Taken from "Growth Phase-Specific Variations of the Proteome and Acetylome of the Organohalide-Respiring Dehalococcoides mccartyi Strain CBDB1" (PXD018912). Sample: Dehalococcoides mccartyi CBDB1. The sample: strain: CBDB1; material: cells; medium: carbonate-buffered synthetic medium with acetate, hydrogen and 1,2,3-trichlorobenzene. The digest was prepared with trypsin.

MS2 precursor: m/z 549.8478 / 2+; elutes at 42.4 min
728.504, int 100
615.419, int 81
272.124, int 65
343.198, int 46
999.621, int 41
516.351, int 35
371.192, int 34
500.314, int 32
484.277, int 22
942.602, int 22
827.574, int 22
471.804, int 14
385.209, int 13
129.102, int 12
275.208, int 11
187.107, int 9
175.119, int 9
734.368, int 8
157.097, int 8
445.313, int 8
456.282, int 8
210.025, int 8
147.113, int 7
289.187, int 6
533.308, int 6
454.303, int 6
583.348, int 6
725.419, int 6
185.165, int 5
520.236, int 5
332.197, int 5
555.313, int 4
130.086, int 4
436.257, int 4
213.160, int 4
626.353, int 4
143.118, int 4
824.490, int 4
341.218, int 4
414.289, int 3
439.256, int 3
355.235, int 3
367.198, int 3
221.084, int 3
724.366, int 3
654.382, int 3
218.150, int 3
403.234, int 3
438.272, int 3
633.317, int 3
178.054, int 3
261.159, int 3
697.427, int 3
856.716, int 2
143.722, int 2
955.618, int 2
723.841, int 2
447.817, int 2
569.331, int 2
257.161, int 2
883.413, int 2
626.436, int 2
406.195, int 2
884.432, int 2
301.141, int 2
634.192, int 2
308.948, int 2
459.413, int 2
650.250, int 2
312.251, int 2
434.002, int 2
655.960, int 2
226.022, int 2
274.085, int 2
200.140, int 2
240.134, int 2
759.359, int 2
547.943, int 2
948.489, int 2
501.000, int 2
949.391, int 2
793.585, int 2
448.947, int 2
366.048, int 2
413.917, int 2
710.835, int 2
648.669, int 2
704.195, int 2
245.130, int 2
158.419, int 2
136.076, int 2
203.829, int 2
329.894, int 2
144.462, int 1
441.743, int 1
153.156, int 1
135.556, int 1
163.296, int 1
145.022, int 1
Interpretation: VGDVIVAAVKK
Posterior probability: 99%
Modifications: none; Chemical formula: C50H91N13O14; Backbone bonds with an ion: 10 of 10; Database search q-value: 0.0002; From protein: Large ribosomal subunit protein uL14 (rplN, Q3ZZL4); Taxon: Dehalococcoides mccartyi; Measured neutral mass: 1097.681 Da
Assignments: 147.113 is y1 | 275.208 is y2 | 445.313 is y4 | 516.351 is y5 | 615.419 is y6 | 728.504 is y7 | 827.574 is y8 | 414.289 is y8^2 | 942.602 is y9 | 471.804 is y9^2 | 999.621 is y10 | 500.314 is y10^2 | 157.097 is b2 | 272.124 is b3 | 371.192 is b4 | 484.277 is b5 | 583.348 is b6 | 654.382 is b7 | 725.419 is b8 | 824.490 is b9 | 130.086 is y1-NH3 | 129.102 is a2 | 343.198 is a4 | 456.282 is a5 | 697.427 is a8 | 185.165 is internal VI-CO | 213.160 is internal VI | 341.218 is internal VAAV | 355.235 is internal IVAA | 385.209 is internal GDVI